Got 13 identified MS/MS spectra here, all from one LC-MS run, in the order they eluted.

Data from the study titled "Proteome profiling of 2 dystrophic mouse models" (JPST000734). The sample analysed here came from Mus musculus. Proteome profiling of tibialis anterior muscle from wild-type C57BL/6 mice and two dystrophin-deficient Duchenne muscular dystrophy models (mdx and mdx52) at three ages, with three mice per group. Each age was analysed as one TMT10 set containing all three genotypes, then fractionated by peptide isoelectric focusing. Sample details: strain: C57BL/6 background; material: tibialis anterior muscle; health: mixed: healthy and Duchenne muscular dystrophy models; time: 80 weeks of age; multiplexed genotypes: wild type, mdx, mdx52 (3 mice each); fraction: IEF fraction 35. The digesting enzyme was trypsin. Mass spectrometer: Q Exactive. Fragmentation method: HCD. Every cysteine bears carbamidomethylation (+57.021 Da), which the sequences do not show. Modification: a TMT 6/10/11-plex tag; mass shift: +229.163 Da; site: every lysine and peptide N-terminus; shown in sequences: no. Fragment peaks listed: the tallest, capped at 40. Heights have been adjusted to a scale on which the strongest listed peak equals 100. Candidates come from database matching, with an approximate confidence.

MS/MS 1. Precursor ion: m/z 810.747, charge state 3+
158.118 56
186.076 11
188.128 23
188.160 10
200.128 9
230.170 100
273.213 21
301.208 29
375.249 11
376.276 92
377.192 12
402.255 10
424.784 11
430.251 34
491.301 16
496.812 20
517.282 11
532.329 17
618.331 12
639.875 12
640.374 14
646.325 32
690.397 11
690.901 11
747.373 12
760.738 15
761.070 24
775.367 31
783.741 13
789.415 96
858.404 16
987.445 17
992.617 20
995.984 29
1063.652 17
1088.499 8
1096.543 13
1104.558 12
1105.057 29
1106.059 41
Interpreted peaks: y1 +K = 376.276 | y2 +D = 491.301 | y3(2+) +K = 424.784 | y5 +GS = 992.617 | y5(2+) = 496.812 | y6 +A = 1063.652 | y6(2+) = 532.329 | y8(2+) +SQ = 639.875 | y9(2+) +T = 690.397 | b1 +A = 301.208 | b2 +E = 430.251 | b3 +S = 517.282 | b4 +E = 646.325 | b5 +E = 775.367 | b6-64 = 858.404 | b7-64 = 987.445 | b8-64 = 1088.499 | a1 = 273.213 | a2 = 402.255 | a4 = 618.331 | a5 = 747.373 | p-64(3+) = 789.415 | whole tag = 230.170 | y8(2+)+i = 640.374 | y9(2+)+i = 690.901
Best hit: AESEEM[Oxidation]ETSQAGSKDK
Match probability: 99%

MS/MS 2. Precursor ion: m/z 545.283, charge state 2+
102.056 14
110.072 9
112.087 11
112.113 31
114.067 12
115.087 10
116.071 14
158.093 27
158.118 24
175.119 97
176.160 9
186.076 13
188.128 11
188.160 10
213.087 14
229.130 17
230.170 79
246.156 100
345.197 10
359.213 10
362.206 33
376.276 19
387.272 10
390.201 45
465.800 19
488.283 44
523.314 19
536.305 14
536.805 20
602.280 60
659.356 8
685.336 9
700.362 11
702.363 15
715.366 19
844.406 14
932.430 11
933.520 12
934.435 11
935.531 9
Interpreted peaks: y1 +R = 175.119 | y2 +A = 246.156 | y4 +LE = 488.283 | y6 +PD = 700.362 | b1 +C = 390.201 | b3 +PD = 602.280 | b4 +L = 715.366 | b5 +E = 844.406 | y1-17 = 158.093 | y2-17 = 229.130 | a1 = 362.206 | int PD = 213.087 | Imm-E = 102.056 | Imm-R-17 = 112.087 | whole tag = 230.170
Best hit: CPDLEAR
Match probability: 95%

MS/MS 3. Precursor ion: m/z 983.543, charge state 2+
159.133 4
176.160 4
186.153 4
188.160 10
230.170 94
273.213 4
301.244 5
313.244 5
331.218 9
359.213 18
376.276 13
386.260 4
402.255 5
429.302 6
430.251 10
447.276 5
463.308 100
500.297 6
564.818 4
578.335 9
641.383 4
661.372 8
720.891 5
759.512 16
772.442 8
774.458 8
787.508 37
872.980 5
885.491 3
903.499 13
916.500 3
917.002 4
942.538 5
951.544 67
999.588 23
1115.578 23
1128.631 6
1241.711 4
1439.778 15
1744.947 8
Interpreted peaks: y1 +K = 376.276 | y2 +S = 463.308 | y3 +D = 578.335 | b1 +E = 359.213 | b2 +A = 430.251 | b3 +K = 787.508 | b5 +PD = 999.588 | b5(2+) = 500.297 | b6 +E = 1128.631 | b6(2+) = 564.818 | b7 +L = 1241.711 | y4-64 = 661.372 | y5-64 = 774.458 | y6-64 = 903.499 | y8-64 = 1115.578 | b9-64 = 1439.778 | a1 = 331.218 | a2 = 402.255 | a3 = 759.512 | p-64(2+) = 951.544 | int AK = 429.302 | int AKPD = 641.383 | whole tag = 230.170
Best hit: EAKPDELM[Oxidation]DSK
Match probability: 98%

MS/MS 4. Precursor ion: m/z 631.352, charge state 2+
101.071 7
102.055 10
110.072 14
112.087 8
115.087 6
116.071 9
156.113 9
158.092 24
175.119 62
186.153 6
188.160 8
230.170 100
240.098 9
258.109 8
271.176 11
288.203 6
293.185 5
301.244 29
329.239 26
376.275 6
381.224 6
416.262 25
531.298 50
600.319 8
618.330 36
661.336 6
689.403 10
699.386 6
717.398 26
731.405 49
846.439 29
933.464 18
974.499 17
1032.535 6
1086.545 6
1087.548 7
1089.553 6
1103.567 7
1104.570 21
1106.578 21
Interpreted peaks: y1 +R = 175.119 | y2 +L = 288.203 | y3 +Q = 416.262 | y6 +SVE = 731.405 | y8 +SD = 933.464 | b1 +V = 329.239 | b3 +SD = 531.298 | b4 +S = 618.330 | b5 +V = 717.398 | b6 +E = 846.439 | b7 +Q = 974.499 | y1-17 = 158.092 | y2-17 = 271.176 | b4-18 = 600.319 | b5-18 = 699.386 | a1 = 301.244 | a5 = 689.403 | int EQ-18 = 240.098 | int EQ = 258.109 | Imm-Q = 101.071 | Imm-E = 102.055 | Imm-R-17 = 112.087 | whole tag = 230.170
Best hit: VSDSVEQLR
Match probability: 99%

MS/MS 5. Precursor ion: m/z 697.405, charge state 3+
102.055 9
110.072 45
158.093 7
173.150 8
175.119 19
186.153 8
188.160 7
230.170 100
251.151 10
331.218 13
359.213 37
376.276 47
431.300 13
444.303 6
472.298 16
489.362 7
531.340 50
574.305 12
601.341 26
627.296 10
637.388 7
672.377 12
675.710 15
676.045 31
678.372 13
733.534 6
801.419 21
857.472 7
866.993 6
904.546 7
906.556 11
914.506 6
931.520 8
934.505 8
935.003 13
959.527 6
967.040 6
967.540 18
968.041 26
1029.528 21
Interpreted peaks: y1 +K = 376.276 | y2 +K = 733.534 | y3(2+) +Q = 431.300 | y5(2+) +AE = 531.340 | b1 +E = 359.213 | b2 +L = 472.298 | b3 +E = 601.341 | b4 +A = 672.377 | b5 +E = 801.419 | b6 +L = 914.506 | b7 +D = 1029.528 | a1 = 331.218 | a2 = 444.303 | Imm-E = 102.055 | whole tag = 230.170
Best hit: ELEAELDAEQKK
Match probability: 99%

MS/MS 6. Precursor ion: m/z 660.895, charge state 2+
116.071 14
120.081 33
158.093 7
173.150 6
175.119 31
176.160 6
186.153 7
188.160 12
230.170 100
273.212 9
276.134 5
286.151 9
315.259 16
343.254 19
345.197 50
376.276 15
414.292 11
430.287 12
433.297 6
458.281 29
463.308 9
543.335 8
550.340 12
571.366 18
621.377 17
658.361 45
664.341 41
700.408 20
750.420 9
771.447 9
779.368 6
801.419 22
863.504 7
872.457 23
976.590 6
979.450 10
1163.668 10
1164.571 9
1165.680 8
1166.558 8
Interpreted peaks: y1 +K = 376.276 | y2 +S = 463.308 | y3 +S = 550.340 | y4 +A = 621.377 | y5 +E = 750.420 | y6 +L = 863.504 | y7 +L = 976.590 | b1 +D = 345.197 | b2 +L = 458.281 | b3 +L = 571.366 | b4 +E = 700.408 | b5 +A = 771.447 | a2 = 430.287 | whole tag = 230.170
Best hit: DLLEASSK
Match probability: 99%

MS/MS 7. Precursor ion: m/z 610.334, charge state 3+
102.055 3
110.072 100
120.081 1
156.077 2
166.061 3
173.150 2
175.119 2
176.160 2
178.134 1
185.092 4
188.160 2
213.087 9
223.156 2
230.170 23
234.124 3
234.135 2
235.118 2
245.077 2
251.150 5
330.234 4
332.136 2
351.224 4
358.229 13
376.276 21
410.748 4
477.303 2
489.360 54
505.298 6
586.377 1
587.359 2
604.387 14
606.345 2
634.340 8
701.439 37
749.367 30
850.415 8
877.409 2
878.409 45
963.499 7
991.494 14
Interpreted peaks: y1 +K = 376.276 | y2 +L = 489.360 | y3 +D = 604.387 | y4 +P = 701.439 | y4(2+) = 351.224 | b1 +Q = 358.229 | b2 +F = 505.298 | b3 +E = 634.340 | b4 +D = 749.367 | b5 +E = 878.409 | b6 +L = 991.494 | y3-18 = 586.377 | y3-17 = 587.359 | y5-18(2+) = 410.748 | a1 = 330.234 | a2 = 477.303 | a3 = 606.345 | a5 = 850.415 | a6 = 963.499 | int PD-28 = 185.092 | int PD = 213.087 | int LH-28 = 223.156 | int HP = 235.118 | int ED = 245.077 | int LH = 251.150 | Imm-E = 102.055 | Imm-H = 110.072 | Imm-F = 120.081 | whole tag = 230.170
Best hit: QFEDELHPDLK
Match probability: 99%

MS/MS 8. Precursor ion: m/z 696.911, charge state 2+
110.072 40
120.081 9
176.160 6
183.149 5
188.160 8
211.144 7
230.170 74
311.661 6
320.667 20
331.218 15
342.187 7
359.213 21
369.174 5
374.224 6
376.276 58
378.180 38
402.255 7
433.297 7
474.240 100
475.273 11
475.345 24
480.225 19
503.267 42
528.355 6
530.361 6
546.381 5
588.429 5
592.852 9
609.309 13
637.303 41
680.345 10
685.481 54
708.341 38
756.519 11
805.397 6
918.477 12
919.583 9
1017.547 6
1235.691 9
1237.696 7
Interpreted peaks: y1 +K = 376.276 | y2 +V = 475.345 | y3 +L = 588.429 | y4 +P = 685.481 | y5 +A = 756.519 | y6 +Y = 919.583 | b1 +E = 359.213 | b2 +D = 474.240 | b3 +Y = 637.303 | b4 +A = 708.341 | b5 +P = 805.397 | b6 +L = 918.477 | b7 +V = 1017.547 | a1 = 331.218 | a3 = 609.309 | a4 = 680.345 | int PL-28 = 183.149 | int PL = 211.144 | whole tag = 230.170
Best hit: EDYAPLVK
Match probability: 99%

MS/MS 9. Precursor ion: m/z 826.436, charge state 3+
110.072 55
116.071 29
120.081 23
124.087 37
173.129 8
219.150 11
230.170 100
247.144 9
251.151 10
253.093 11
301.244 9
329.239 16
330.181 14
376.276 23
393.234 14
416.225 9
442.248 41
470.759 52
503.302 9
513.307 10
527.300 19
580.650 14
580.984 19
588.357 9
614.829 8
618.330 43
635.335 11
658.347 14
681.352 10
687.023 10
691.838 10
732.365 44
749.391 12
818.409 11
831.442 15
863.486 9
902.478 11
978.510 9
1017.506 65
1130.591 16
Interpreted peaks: y1 +P = 116.071 | b1 +V = 329.239 | b3 +SS = 503.302 | b4 +D = 618.330 | b6 +NV = 831.442 | b7 +A = 902.478 | b8 +D = 1017.506 | b9 +L = 1130.591 | b11(2+) +HD = 691.838 | a1 = 301.244 | Imm-H = 110.072 | whole tag = 230.170
Best hit: VSSDNVADLHDKYSSVSVP
Match probability: 99%

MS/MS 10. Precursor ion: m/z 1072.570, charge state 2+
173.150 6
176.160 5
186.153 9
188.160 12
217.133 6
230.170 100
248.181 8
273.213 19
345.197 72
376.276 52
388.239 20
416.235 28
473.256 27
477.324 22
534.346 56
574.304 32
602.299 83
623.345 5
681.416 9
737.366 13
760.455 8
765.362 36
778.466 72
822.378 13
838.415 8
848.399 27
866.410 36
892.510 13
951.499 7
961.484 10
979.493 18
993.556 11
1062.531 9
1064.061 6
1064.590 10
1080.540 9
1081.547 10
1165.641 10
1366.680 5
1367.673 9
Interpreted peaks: y1 +K = 376.276 | y2 +T = 477.324 | y3 +G = 534.346 | y4 +F = 681.416 | y5 +P = 778.466 | y6 +N = 892.510 | y7 +T = 993.556 | y8 +A = 1064.590 | y9 +T = 1165.641 | b1 +D = 345.197 | b2 +A = 416.235 | b3 +G = 473.256 | b4 +E = 602.299 | b5 +Y = 765.362 | b6 +T = 866.410 | b7 +I = 979.493 | b8 +T = 1080.540 | b11 +ATN = 1366.680 | y5-18 = 760.455 | b6-18 = 848.399 | b7-18 = 961.484 | b8-18 = 1062.531 | a2 = 388.239 | a4 = 574.304 | a5 = 737.366 | a6 = 838.415 | a7 = 951.499 | p-17(2+) = 1064.061 | whole tag = 230.170 | b8+i = 1081.547
Best hit: DAGEYTITATNPFGTK
Match probability: 99%

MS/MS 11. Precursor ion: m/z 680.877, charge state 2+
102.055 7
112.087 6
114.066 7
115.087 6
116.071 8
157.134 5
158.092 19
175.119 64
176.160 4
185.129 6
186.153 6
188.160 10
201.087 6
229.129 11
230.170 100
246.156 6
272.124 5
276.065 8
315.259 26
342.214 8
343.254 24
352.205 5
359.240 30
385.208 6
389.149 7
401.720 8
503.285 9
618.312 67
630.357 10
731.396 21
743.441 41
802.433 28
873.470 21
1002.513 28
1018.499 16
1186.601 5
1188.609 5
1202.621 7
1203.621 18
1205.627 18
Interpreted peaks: y1 +R = 175.119 | y2 +A = 246.156 | y3 +L = 359.240 | y6 +AAE = 630.357 | y7 +I = 743.441 | y9 +CD = 1018.499 | b1 +I = 343.254 | b2 +C = 503.285 | b3 +D = 618.312 | b4 +I = 731.396 | b5 +A = 802.433 | b6 +A = 873.470 | b7 +E = 1002.513 | y1-17 = 158.092 | y2-17 = 229.129 | y3-17 = 342.214 | a1 = 315.259 | int IA-28 = 157.134 | int IA = 185.129 | int AE = 201.087 | int AAE = 272.124 | int CD = 276.065 | int IAAE = 385.208 | int CDI = 389.149 | Imm-E = 102.055 | Imm-R-17 = 112.087 | whole tag = 230.170
Best hit: ICDIAAELAR
Match probability: 99%

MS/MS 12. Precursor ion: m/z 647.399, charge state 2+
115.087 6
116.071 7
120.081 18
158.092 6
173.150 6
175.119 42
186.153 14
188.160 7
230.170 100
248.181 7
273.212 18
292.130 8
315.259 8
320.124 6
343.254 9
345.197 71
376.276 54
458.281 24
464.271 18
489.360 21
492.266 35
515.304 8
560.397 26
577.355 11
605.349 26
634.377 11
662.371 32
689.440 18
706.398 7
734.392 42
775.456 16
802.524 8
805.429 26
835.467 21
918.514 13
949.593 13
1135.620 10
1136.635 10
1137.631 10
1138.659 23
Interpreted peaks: y1 +K = 376.276 | y2 +L = 489.360 | y3 +A = 560.397 | y4 +E = 689.440 | y5 +L = 802.524 | y6 +F = 949.593 | b1 +D = 345.197 | b2 +F = 492.266 | b3 +L = 605.349 | b4 +E = 734.392 | b5 +A = 805.429 | b6 +L = 918.514 | a2 = 464.271 | a3 = 577.355 | a4 = 706.398 | Imm-F = 120.081 | whole tag = 230.170
Best hit: DFLEALK
Match probability: 99%
Probably mixed in: LDGFILTER (2+, m/z 646.88): y1 = 175.119 | b2 = 458.281 | b3 = 515.304 | b4 = 662.371 | b5 = 775.456 | y7 = 835.467

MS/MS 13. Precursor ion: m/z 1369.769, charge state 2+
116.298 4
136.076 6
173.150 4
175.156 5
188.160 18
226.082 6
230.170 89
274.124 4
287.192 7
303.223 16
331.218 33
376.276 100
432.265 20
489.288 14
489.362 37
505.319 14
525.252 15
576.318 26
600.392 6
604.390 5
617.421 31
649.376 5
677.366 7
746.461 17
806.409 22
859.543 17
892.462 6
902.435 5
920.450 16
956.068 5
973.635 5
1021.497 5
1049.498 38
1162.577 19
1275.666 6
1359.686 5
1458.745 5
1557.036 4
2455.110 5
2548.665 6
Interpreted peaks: y1 +K = 376.276 | y2 +I = 489.362 | y3 +Q = 617.421 | y4 +E = 746.461 | y5 +L = 859.543 | b1 +T = 331.218 | b2 +T = 432.265 | b3 +G = 489.288 | b4 +S = 576.318 | b5 +T = 677.366 | b6 +E = 806.409 | b7 +N = 920.450 | b8 +E = 1049.498 | b9 +I = 1162.577 | b10 +L = 1275.666 | y3-17 = 600.392 | b7-18 = 902.435 | b11-17 = 1359.686 | b12-17 = 1458.745 | a1 = 303.223 | a5 = 649.376 | a7 = 892.462 | a8 = 1021.497 | Imm-Y = 136.076 | whole tag = 230.170
Best hit: TTGSTENEILTVQYLLEQIK
Match probability: 99%